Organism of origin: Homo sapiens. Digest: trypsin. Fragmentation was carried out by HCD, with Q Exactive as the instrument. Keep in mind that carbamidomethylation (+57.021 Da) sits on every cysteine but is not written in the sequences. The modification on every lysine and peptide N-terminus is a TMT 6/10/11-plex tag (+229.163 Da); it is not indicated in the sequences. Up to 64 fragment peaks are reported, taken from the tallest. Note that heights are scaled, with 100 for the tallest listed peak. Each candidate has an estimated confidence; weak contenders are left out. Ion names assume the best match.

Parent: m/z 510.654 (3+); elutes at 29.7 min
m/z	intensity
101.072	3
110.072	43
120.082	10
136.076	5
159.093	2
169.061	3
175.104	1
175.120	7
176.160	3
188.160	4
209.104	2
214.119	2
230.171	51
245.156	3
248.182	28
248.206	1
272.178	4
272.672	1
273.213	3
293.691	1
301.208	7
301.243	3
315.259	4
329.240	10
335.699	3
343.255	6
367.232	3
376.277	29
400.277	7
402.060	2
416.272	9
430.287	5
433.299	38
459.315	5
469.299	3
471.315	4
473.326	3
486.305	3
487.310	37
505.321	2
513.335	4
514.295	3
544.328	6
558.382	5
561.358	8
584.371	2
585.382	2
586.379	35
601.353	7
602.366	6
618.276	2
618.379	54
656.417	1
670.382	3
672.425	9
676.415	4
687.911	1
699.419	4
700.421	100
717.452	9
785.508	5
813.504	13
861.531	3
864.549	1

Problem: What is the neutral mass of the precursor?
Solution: 1528.940 Da, obtained as 3 × (m/z − 1.00728).

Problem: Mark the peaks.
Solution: y1 = 376.28; y2 = 433.30; y3 = 561.36; y4 = 618.38; y5 = 717.45; b1 = 329.24; b2 = 416.27; b3 = 487.31; b4 = 586.38; b5 = 700.42; b6 = 813.50; y3-NH3 = 544.33; y3-NH3²⁺ = 272.67; b3-H2O = 469.30; a1 = 301.24; a3 = 459.32; a4 = 558.38; a5 = 672.43; a6 = 785.51; int VN = 214.12; immonium Q = 101.07; whole tag = 230.17

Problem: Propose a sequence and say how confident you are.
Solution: VSAVNIVGQGK
Conf.: confident, 99%
Could also be: none close

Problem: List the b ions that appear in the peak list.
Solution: b1, b2, b3, b4, b5 and b6.

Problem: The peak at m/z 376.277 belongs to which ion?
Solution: The m/z 376.277 peak is y1, meaning the last residue (K), charge 1+.